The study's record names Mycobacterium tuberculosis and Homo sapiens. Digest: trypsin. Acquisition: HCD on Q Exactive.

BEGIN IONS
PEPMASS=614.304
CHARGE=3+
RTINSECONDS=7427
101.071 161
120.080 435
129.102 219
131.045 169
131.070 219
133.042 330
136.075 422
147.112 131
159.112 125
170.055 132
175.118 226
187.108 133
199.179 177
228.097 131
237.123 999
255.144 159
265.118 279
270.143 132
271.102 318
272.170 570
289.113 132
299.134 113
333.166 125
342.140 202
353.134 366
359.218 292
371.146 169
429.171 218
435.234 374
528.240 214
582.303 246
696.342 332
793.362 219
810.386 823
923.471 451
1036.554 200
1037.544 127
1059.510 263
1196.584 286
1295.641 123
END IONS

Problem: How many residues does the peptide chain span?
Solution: It has 16 residues.

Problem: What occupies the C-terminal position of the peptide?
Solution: Residue: arginine (R).

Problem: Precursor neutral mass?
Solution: Multiplying (m/z − 1.00728) by 3 gives a neutral mass of 1839.890 Da.

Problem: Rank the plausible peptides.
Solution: [Carbamyl]-SGTASVVC[Carbamidomethyl]LLNNFYPR (prob. 85%)

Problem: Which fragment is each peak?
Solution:
120.080  immonium F
131.045  b1
133.042  immonium C(cam)
136.075  immonium Y
159.112  SV-CO internal
170.055  b2-H2O
175.118  y1
187.108  SV internal
255.144  y2-NH3
271.102  b3-H2O
272.170  y2
289.113  b3
342.140  b4-H2O
429.171  b5-H2O
435.234  y3
528.240  b6-H2O
582.303  y4
696.342  y5
793.362  y6-NH3
810.386  y6
923.471  y7
1036.554  y8
1196.584  y9
1295.641  y10